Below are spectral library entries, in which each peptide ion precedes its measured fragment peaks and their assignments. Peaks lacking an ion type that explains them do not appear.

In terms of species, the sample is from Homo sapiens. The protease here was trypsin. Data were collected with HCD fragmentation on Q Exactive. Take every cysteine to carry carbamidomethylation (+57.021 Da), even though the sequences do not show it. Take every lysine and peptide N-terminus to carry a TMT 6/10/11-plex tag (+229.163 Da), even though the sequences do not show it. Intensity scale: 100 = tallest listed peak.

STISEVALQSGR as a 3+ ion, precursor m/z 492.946
158.092	14	y1-NH3+
175.119	17	y1+
199.071	10	internal SE-H2O
215.114	8	y2-NH3+
217.082	8	internal SE
230.170	25	whole tag
232.140	7	y2+
242.150	7	internal LQ
302.146	7	y3-NH3+
317.202	10	b1+
319.173	26	y3+
390.256	8	a2+
400.240	4	b2-H2O+
418.250	45	b2+
429.221	9	y4-H2O+
430.203	13	y4-NH3+
447.231	44	y4+
503.339	14	a3+
513.323	4	b3-H2O+
531.334	33	b3+
560.315	55	y5+
600.355	34	b4-H2O+
614.325	4	y6-NH3+
618.366	31	b4+
631.352	55	y6+
719.414	27	a5+
729.397	18	b5-H2O+
730.421	14	y7+
747.409	100	b5+
846.475	14	b6+
917.516	9	b7+
Confidence in the match: near certain

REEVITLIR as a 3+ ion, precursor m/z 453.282
158.092	31	y1-NH3+
175.119	100	y1+
230.170	74	whole tag
271.176	19	y2-NH3+
322.682	56	b3++
372.215	18	b4++
401.287	16	y3+
428.758	17	b5++
470.275	28	b6-H2O++
479.282	40	b6++
498.287	22	b2-NH3+
502.334	62	y4+
615.418	32	y5+
627.330	50	b3-NH3+
726.398	18	b4-NH3+
Confidence in the match: near certain

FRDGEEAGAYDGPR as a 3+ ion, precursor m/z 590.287
136.076	22	immonium Y
158.092	7	y1-NH3+
175.119	18	y1+
230.170	21	whole tag
255.145	10	y2-NH3+
279.098	5	internal YD
312.166	11	y3-NH3+
324.687	11	b3++
329.193	100	y3+
417.718	7	b5++
482.241	12	b6++
517.759	6	b7++
546.269	27	b8++
581.787	23	b9++
607.281	8	y5+
631.341	9	b3-NH3+
688.362	10	b4-NH3+
720.831	31	b11++
735.343	14	y7+
749.345	5	b12++
806.376	16	y8+
817.406	12	b5-NH3+
946.444	6	b6-NH3+
1134.572	7	a9+
1162.560	5	b9+
Confidence in the match: near certain